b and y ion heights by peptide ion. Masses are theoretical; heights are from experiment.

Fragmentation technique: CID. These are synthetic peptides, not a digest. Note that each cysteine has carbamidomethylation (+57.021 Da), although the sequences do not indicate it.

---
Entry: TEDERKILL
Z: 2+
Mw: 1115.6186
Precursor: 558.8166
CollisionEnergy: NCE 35
data:
  231.098: 210  # b_2
  245.186: 220  # y_2
  321.737: 30  # y_5 2+
  346.124: 150  # b_3
  358.270: 20  # y_3
  380.185: 30  # b_6 2+
  386.258: 220  # y_6 2+
  436.727: 500  # b_7 2+
  443.771: 490  # y_7 2+
  475.167: 80  # b_4
  486.365: 20  # y_4
  493.269: 1000  # b_8 2+
  508.293: 80  # y_8 2+
  631.268: 40  # b_5
  642.466: 210  # y_5
  759.363: 270  # b_6
  771.509: 190  # y_6
  872.447: 360  # b_7
  886.536: 240  # y_7
  985.531: 30  # b_8

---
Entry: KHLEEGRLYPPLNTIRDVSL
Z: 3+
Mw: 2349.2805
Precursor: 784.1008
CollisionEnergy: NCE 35
data:
  563.804: 167  # b_9 2+
  564.325: 56  # y_10 2+
  612.330: 56  # b_10 2+
  612.851: 666  # y_11 2+
  637.330: 28  # b_5
  660.857: 28  # b_11 2+
  717.399: 111  # b_12 2+
  774.420: 111  # b_13 2+
  803.462: 28  # y_7
  857.486: 167  # y_15 2+
  881.486: 28  # b_15 2+
  917.505: 56  # y_8
  922.007: 167  # y_16 2+
  986.529: 417  # y_17 2+
  1017.050: 56  # b_17 2+
  1043.071: 1000  # y_18 2+
  1066.584: 83  # b_18 2+
  1111.600: 472  # y_19 2+
  1126.600: 194  # b_9
  1127.642: 194  # y_10
  1224.695: 139  # y_11

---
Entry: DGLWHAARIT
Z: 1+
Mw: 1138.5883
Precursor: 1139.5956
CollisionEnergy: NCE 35
data:
  609.278: 20  # b_5
  668.384: 10  # y_6
  680.315: 50  # b_6
  751.352: 40  # b_7
  907.453: 160  # b_8
  1020.537: 110  # b_9
  1024.569: 1000  # y_9

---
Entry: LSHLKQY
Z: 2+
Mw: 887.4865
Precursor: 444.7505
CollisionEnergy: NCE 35
data:
  182.081: 160  # y_1
  201.123: 40  # b_2
  276.163: 10  # y_4 2+
  310.140: 80  # y_2
  338.182: 140  # b_3
  344.692: 1000  # y_5 2+
  354.214: 210  # b_6 2+
  388.208: 230  # y_6 2+
  438.235: 140  # y_3
  451.266: 70  # b_4
  551.319: 170  # y_4
  579.361: 140  # b_5
  688.378: 120  # y_5
  707.420: 110  # b_6
  775.410: 40  # y_6